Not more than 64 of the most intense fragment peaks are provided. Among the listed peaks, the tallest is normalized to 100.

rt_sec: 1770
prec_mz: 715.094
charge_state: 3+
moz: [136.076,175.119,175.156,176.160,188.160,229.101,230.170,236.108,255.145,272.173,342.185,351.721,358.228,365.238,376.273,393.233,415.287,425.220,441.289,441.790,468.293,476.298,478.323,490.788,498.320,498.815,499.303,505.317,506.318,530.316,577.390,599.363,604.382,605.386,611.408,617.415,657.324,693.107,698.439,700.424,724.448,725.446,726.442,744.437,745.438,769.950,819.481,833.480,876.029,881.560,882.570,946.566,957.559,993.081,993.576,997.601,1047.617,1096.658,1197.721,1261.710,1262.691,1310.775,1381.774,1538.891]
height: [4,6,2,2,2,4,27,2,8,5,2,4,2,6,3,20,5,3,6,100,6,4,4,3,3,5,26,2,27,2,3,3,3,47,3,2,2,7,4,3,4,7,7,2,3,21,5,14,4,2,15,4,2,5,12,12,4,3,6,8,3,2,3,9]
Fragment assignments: 136.076: Imm-Y | 175.119: y_1 | 229.101: internal PM | 230.170: tag ion | 255.145: y_2-NH3 | 272.173: y_2 | 342.185: internal PML | 365.238: a_1 | 393.233: b_1 | 415.287: internal GK(+229.16) | 441.790: y_6²⁺ | 468.293: y_4 | 478.323: a_2 | 490.788: y_7-NH3²⁺ | 499.303: y_7²⁺ | 506.318: b_2 | 530.316: internal N(+0.98)GK(+229.16) | 577.390: a_3 | 599.363: y_9²⁺ | 605.386: b_3 | 611.408: internal GK(+229.16)PV | 657.324: internal PMLTVN(+0.98) | 769.950: y_12²⁺ | 819.481: y_13²⁺ | 833.480: b_5 | 876.029: y_14²⁺ | 882.570: y_6 | 946.566: b_6 | 997.601: y_7 | 1047.617: b_7 | 1096.658: y_8 | 1197.721: y_9 | 1261.710: b_9 | 1538.891: y_12
Rank 1: (+229.16)-YIVPMLTVN(+0.98)GK(+229.16)PVPR
Chance of being right: 0.99
Alternative assignments: none close
Modifications: a TMT 6/10/11-plex tag on the N-terminus, deamidation on N9 and a TMT 6/10/11-plex tag on K11
Chemical formula: C94[13C]8H169N21[15N]2O24S
Monoisotopic mass: 2142.2641 Da
Backbone bonds with an ion: 11 of 14
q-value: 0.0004
Protein's organism: Gallus gallus
Precursor neutral mass: 2142.260 Da

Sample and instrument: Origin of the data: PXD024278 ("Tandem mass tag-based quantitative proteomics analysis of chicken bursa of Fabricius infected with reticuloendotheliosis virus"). Source organism: Gallus gallus. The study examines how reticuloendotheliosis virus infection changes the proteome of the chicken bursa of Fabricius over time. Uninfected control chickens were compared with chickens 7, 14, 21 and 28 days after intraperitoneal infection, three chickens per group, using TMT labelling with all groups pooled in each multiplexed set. The sample: strain: specific-pathogen-free chicken; material: bursa of Fabricius; fraction: 8. enzyme=trypsin. Instrument: Q Exactive Plus (fragmentation by HCD).